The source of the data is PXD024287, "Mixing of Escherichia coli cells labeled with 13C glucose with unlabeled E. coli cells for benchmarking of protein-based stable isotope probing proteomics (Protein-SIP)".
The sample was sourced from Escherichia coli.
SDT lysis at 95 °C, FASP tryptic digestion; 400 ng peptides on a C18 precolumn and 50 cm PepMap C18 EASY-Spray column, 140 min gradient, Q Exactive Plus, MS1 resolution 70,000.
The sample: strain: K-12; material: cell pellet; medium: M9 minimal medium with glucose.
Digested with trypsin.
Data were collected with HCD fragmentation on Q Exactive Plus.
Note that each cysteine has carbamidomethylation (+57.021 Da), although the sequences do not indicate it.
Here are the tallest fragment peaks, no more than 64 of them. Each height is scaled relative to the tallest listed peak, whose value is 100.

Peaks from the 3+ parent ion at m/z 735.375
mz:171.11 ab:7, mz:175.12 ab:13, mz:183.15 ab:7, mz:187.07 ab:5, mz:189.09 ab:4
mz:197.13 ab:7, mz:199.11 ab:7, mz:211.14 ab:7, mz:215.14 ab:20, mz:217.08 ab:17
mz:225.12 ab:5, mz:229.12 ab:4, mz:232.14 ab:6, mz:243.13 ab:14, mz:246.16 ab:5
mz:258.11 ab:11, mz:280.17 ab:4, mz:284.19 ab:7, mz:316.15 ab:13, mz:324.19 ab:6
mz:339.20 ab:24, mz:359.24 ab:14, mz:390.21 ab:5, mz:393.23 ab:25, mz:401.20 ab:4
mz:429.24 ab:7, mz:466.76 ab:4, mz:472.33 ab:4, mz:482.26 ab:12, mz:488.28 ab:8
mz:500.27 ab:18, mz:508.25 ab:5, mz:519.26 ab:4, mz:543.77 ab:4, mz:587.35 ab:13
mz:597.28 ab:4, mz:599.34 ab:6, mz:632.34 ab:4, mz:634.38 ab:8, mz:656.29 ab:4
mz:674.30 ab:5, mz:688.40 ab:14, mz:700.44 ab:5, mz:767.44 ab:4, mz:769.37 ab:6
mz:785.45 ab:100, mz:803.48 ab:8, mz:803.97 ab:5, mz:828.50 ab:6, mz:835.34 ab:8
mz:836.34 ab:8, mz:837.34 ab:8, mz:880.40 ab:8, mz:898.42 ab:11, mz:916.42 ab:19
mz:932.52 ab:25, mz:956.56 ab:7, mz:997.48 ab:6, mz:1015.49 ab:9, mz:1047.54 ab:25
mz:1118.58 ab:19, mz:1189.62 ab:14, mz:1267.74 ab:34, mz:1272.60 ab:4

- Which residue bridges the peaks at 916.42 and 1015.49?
  Here the gap is 99.07, a match for valine (V) with its residue mass of 99.07.

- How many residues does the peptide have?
  Its length is 21 residues.

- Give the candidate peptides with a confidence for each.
  * ELVGTDATEVAADFPTVEALR (99%)

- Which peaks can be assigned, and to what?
  785.45: y7 | 393.23: y7²⁺ | 1047.54: y9 | 932.52: y8 | 215.14: a2 | 1118.58: y10 | 916.42: b9 | 500.27: b5 | 217.08: internal TD | 688.40: y6 | 1189.62: y11 | 243.13: b2 | 359.24: y3 | 175.12: y1 | 587.35: y5 | 482.26: b5-H2O | 258.11: internal AAD | 898.42: b9-H2O | 1015.49: b10 | 488.28: y4 | 171.11: internal VA | 199.11: internal PT | 324.19: b3-H2O | 997.48: b10-H2O | 769.37: b8-H2O | 187.07: internal DA | 225.12: b2-H2O | 189.09: internal TD-CO | 1272.60: b13 | 401.20: internal ATEV | 466.76: y8²⁺ | 229.12: internal EV | 767.44: y7-H2O

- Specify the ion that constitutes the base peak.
  The annotation at m/z 785.45 is y7, which stands for the last 7 residues (PTVEALR), charge 1+.

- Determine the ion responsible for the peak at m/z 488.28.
  The ion y4 gives the peak at m/z 488.28; it corresponds to the last 4 residues (EALR), charge 1+.

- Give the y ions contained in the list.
  y1, y3, y4, y5, y6, y7, y8, y9, y10 and y11.

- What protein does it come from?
  Molybdopterin synthase sulfur carrier subunit (moaD, P30748), residues 12 to 32.